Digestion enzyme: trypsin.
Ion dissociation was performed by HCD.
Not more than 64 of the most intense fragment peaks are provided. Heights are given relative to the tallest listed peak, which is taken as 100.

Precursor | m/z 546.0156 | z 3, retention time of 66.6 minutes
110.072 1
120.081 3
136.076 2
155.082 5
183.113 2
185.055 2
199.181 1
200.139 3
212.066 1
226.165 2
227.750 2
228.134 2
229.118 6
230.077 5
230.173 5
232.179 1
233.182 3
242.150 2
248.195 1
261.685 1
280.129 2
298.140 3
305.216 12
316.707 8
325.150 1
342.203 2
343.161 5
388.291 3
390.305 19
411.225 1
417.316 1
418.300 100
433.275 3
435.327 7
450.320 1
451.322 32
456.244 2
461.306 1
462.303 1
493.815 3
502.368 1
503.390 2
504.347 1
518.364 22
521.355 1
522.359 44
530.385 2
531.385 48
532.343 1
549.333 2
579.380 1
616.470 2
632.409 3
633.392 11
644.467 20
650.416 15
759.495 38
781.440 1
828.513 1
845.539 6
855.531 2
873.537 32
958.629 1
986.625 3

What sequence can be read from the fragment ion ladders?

In neutral form, the 3+ precursor at m/z 546.0156 has a mass of 1635.025 Da.

y ladder as read from the C-terminus, with water plus a proton (19.018) as the base:
y1 451.322: +432.304 = K(+304.21)
y2 522.359: +71.037 = A
y3 650.416: +128.057 = Q
Remainder from the last y ion to MH+: 985.62 = a gap (residues unknown)

b series, N-terminal residue first, counted from a proton (1.007):
b1 418.300: +417.293 = L/I with the terminal +304.21
b2 531.385: +113.085 = L/I
b3 644.467: +113.082 = L/I
b4 759.495: +115.028 = D
b5 873.537: +114.042 = N
b6 986.625: +113.088 = L/I
Step from the last b ion to MH+ less water: 631.40 = a gap (residues unknown)

With a calculated mass of 1635.022 Da, [+304.2071]-IILDNLQAK[+304.2071] is the matched peptide. These steps cannot tell L from I.

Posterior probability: 0.99
Labelled peaks: 200.139: internal NL-CO | 226.165: y(1)++ | 228.134: internal NL | 229.118: internal LD | 230.077: internal DN | 242.150: internal LQ | 261.685: y(2)++ | 305.216: intact tag | 342.203: internal ILD | 343.161: internal LDN | 390.305: a(1)+ | 418.300: b(1)+ | 451.322: y(1)+ | 456.244: internal ILDN | 503.390: a(2)+ | 504.347: y(2)-H2O+ | 522.359: y(2)+ | 531.385: b(2)+ | 616.470: a(3)+ | 632.409: y(3)-H2O+ | 633.392: y(3)-NH3+ | 644.467: b(3)+ | 650.416: y(3)+ | 759.495: b(4)+ | 845.539: a(5)+ | 855.531: b(5)-H2O+ | 873.537: b(5)+ | 958.629: a(6)+ | 986.625: b(6)+